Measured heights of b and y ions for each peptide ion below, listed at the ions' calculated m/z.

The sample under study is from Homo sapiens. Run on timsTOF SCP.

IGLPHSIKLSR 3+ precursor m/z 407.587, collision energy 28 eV
(375.235,39.5) (y3)
(420.756,100.0) (y7++)
(469.283,40.4) (y8++)
(503.330,76.2) (y4)
(554.335,30.5) (y10++)
(616.414,26.5) (y5)
(703.446,86.5) (y6)
(840.505,20.2) (y7)
(937.558,30.5) (y8)

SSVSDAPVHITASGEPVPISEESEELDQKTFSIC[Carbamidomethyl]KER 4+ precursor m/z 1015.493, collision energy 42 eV
(361.172,28.3) (b4)
(476.199,52.8) (b5)
(583.296,52.8) (b12++)
(644.289,99.1) (b7)
(648.840,100.0) (y10++)
(705.371,18.9) (y5)
(706.354,82.1) (y11++)
(719.844,54.7) (b15++)
(762.896,68.8) (y12++)
(768.370,54.7) (b16++)
(817.905,66.0) (b17++)
(880.416,22.6) (b9)
(939.472,49.0) (y7)
(993.500,69.8) (b10)
(1031.010,19.8) (b21++)
(1040.519,55.7) (y8)
(1064.497,37.7) (y17++)
(1094.548,44.3) (b11)
(1108.013,55.7) (y18++)
(1164.555,38.7) (y19++)
(1168.614,9.4) (y9)
(1213.081,39.6) (y20++)

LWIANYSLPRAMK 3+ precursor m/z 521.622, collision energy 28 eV
(300.171,100.0) (b2)
(301.676,41.7) (y5++)
(358.218,41.7) (y6++)
(484.292,12.1) (b4)
(540.287,32.4) (y9++)
(575.805,35.2) (y10++)
(602.344,23.6) (y5)
(632.348,39.6) (y11++)
(715.428,19.8) (y6)
(725.387,10.4) (y12++)
(802.460,23.6) (y7)
(965.524,4.9) (y8)
(1079.567,29.1) (y9)

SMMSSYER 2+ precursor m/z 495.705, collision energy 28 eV
(219.080,20.1) (b2)
(304.162,9.7) (y2)
(350.120,10.7) (b3)
(467.225,20.8) (y3)
(554.257,33.5) (y4)
(641.289,100.0) (y5)
(772.329,72.2) (y6)
(903.370,6.4) (y7)

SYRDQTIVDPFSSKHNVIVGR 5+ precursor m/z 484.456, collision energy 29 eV
(232.140,29.9) (y2)
(272.184,28.6) (y5++)
(325.648,60.5) (b5++)
(331.209,26.5) (y3)
(397.735,53.1) (y7++)
(407.204,53.8) (b3)
(444.293,60.5) (y4)
(461.783,64.0) (y8++)
(505.299,19.7) (y9++)
(522.231,85.0) (b4)
(543.361,61.2) (y5)
(548.815,60.5) (y10++)
(622.349,40.8) (y11++)
(650.289,41.5) (b5)
(657.404,100.0) (y6)
(670.875,32.0) (y12++)
(705.338,18.4) (b12++)
(728.389,69.4) (y13++)
(751.337,28.6) (b6)
(794.463,38.8) (y7)
(864.421,27.9) (b7)
(922.558,16.3) (y8)
(963.489,21.8) (b8)
(1009.590,15.6) (y9)
(1096.622,37.4) (y10)

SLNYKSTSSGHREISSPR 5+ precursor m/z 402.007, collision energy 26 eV
(272.172,53.6) (y2)
(446.236,75.2) (y4)
(491.265,60.0) (y8++)
(513.249,20.8) (b10++)
(559.320,32.8) (y5)
(563.292,100.0) (y10++)
(657.331,56.0) (y12++)
(700.847,45.6) (y13++)
(764.895,37.6) (y14++)
(824.408,63.2) (b15++)

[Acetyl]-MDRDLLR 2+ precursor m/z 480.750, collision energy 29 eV
(288.203,68.9) (y2)
(401.287,98.6) (y3)
(445.186,41.9) (b3)
(516.314,56.7) (y4)
(560.213,85.2) (b4)
(673.297,64.8) (b5)
(786.381,100.0) (b6)

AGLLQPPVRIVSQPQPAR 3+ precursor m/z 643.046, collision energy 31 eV
(242.150,15.1) (b3)
(284.664,16.5) (y5++)
(343.209,7.0) (y3)
(355.234,19.7) (b4)
(466.787,10.8) (b9++)
(471.267,8.1) (y4)
(483.293,24.0) (b5)
(498.285,3.8) (y9++)
(523.329,18.8) (b10++)
(568.320,15.5) (y5)
(576.336,19.3) (y10++)
(580.345,12.7) (b6)
(616.380,12.7) (b12++)
(625.870,10.6) (y11++)
(674.396,12.3) (y12++)
(680.409,5.7) (b13++)
(696.379,8.0) (y6)
(722.923,100.0) (y13++)
(783.411,12.9) (y7)
(786.952,18.6) (y14++)
(841.491,4.0) (b16++)
(843.494,23.3) (y15++)
(882.479,5.3) (y8)
(928.547,5.5) (y17++)
(995.563,7.8) (y9)
(1045.652,1.7) (b10)
(1231.752,13.6) (b12)

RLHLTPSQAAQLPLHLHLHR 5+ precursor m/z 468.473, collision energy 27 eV
(406.736,46.1) (y6++)
(407.251,100.0) (b3)
(520.335,34.3) (b4)
(562.321,57.3) (y4)
(621.383,57.3) (b5)
(675.405,26.6) (y5)
(805.468,21.0) (b7)
(812.464,28.7) (y6)
(1022.601,40.6) (y8)

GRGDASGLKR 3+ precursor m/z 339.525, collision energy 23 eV
(303.214,59.3) (y2)
(386.178,77.9) (b4)
(457.215,84.9) (b5)
(473.319,100.0) (y4)
(544.247,67.4) (b6)
(560.352,81.4) (y5)
(601.269,62.8) (b7)

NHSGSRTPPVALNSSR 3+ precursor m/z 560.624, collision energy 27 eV
(252.109,63.4) (b2)
(349.183,95.8) (y3)
(463.226,76.1) (y4)
(552.781,74.7) (b11++)
(576.310,31.0) (y5)
(642.855,73.2) (y12++)
(647.347,42.3) (y6)
(671.365,74.7) (y13++)
(714.881,100.0) (y14++)
(740.343,12.7) (b7)